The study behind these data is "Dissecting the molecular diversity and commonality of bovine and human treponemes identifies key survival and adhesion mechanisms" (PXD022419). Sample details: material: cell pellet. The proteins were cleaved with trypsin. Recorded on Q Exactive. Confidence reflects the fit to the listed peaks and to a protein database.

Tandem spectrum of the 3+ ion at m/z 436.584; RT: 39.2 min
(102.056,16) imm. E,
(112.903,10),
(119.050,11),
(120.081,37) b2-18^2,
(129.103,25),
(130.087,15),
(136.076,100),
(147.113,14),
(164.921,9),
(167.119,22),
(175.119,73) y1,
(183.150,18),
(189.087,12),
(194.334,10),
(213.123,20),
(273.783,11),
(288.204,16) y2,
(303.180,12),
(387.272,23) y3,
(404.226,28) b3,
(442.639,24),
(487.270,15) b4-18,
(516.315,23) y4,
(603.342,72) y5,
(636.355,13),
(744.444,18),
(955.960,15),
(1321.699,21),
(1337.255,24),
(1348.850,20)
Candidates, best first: {"KQFTVTSEVLR": 0.99}
Calculated mass: 1306.7245 Da
Explained intensity: 42%
Bond coverage: 6 of 10
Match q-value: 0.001
Observed mass: 1306.730 Da
Residues the ladder does not order: K1-F3, T4-T6